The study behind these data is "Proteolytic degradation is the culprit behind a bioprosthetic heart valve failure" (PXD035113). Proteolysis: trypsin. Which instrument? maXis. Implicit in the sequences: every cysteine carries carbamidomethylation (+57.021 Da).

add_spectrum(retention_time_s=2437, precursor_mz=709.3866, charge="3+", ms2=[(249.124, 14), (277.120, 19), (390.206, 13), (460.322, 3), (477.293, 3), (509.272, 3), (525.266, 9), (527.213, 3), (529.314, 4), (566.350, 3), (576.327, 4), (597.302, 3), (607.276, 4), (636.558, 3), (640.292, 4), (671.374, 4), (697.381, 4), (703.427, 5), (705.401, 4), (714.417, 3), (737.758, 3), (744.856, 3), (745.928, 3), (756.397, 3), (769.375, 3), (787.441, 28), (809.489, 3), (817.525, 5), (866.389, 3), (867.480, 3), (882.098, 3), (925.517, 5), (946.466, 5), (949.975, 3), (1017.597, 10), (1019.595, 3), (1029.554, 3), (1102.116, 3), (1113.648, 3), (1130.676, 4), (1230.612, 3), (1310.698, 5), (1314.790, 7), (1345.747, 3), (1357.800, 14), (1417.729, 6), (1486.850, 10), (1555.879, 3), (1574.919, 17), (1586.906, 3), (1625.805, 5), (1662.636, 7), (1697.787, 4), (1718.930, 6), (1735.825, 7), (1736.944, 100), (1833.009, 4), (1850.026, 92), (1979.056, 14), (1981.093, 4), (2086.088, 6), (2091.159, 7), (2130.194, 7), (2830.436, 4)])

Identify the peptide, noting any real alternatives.
FEIYSENILNSLKDITVK (confidence 99%)

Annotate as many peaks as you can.
1736.944 -> y15 | 1850.026 -> y16 | 787.441 -> y14++ | 277.120 -> b2 | 1979.056 -> y17 | 249.124 -> a2 | 1357.800 -> y12 | 390.206 -> b3 | 1486.850 -> y13 | 1017.597 -> y9 | 1718.930 -> y15-H2O | 925.517 -> y16++ | 703.427 -> y6 | 1130.676 -> y10 | 1833.009 -> y16-NH3 | 640.292 -> b5 | 1555.879 -> y14-H2O | 460.322 -> y4 | 1113.648 -> y10-NH3

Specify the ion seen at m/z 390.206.
The identity of the m/z 390.206 peak is b3: the first 3 residues (FEI), charge 1+.

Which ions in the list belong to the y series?
y4, y6, y9, y10, y12, y13, y14, y15, y16 and y17.